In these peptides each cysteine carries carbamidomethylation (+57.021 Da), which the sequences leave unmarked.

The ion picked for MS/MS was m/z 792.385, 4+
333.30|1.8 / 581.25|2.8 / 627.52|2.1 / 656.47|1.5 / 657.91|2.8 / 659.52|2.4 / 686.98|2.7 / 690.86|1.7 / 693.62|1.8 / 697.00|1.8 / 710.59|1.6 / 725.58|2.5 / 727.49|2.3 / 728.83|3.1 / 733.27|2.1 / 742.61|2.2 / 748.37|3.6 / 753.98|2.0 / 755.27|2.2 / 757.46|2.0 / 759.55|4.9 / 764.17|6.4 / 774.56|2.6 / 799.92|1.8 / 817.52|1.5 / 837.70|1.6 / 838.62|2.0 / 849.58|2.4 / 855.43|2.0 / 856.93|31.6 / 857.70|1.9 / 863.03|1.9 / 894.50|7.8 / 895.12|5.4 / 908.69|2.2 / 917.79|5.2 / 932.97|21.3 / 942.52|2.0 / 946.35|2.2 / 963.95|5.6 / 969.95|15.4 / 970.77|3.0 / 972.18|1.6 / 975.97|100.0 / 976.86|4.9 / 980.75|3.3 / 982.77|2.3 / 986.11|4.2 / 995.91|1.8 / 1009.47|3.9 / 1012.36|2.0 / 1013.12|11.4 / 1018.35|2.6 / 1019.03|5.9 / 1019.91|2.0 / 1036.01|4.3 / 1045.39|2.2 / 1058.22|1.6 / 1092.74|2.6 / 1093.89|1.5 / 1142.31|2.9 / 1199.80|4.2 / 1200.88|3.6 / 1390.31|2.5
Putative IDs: {"IQEDIGLDVLVHGEFERN(deam)DMVEFFGEK": 0.80}
Precursor neutral mass: 3165.511 Da
Peak annotations:
333.30|1.8 (unassigned) / 581.25|2.8 (b5-H2O) / 627.52|2.1 (unassigned) / 656.47|1.5 (unassigned) / 657.91|2.8 (unassigned) / 659.52|2.4 (unassigned) / 686.98|2.7 (unassigned) / 690.86|1.7 (unassigned) / 693.62|1.8 (unassigned) / 697.00|1.8 (unassigned) / 710.59|1.6 (unassigned) / 725.58|2.5 (unassigned) / 727.49|2.3 (unassigned) / 728.83|3.1 (unassigned) / 733.27|2.1 (unassigned) / 742.61|2.2 (unassigned) / 748.37|3.6 (unassigned) / 753.98|2.0 (unassigned) / 755.27|2.2 (unassigned) / 757.46|2.0 (unassigned) / 759.55|4.9 (unassigned) / 764.17|6.4 (unassigned) / 774.56|2.6 (unassigned) / 799.92|1.8 (unassigned) / 817.52|1.5 (unassigned) / 837.70|1.6 (unassigned) / 838.62|2.0 (unassigned) / 849.58|2.4 (unassigned) / 855.43|2.0 (y7) / 856.93|31.6 (y22^3) / 857.70|1.9 (unassigned) / 863.03|1.9 (unassigned) / 894.50|7.8 (unassigned) / 895.12|5.4 (unassigned) / 908.69|2.2 (unassigned) / 917.79|5.2 (unassigned) / 932.97|21.3 (y24^3) / 942.52|2.0 (unassigned) / 946.35|2.2 (unassigned) / 963.95|5.6 (unassigned) / 969.95|15.4 (y25-H2O^3) / 970.77|3.0 (unassigned) / 972.18|1.6 (unassigned) / 975.97|100.0 (b17^2 or y25^3) / 976.86|4.9 (unassigned) / 980.75|3.3 (unassigned) / 982.77|2.3 (unassigned) / 986.11|4.2 (unassigned) / 995.91|1.8 (unassigned) / 1009.47|3.9 (unassigned) / 1012.36|2.0 (unassigned) / 1013.12|11.4 (unassigned) / 1018.35|2.6 (unassigned) / 1019.03|5.9 (unassigned) / 1019.91|2.0 (unassigned) / 1036.01|4.3 (y17^2) / 1045.39|2.2 (unassigned) / 1058.22|1.6 (unassigned) / 1092.74|2.6 (y18^2) / 1093.89|1.5 (unassigned) / 1142.31|2.9 (y19^2) / 1199.80|4.2 (y20^2) / 1200.88|3.6 (unassigned) / 1390.31|2.5 (unassigned)

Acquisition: The sample is from Staphylococcus aureus subsp. aureus str. Newman. The sample: strain: Newman; material: cells; medium: chemically defined medium without methionine; treatment: methionine addition after methionine deprivation; dose: 10 mM methionine; time: 240 min after methionine addition; method: Orbitrap Elite, label-free. Enzymatic digestion was performed using trypsin. The peptide ions were fragmented by CID. Expect fragment mass errors of up to 0.5 m/z.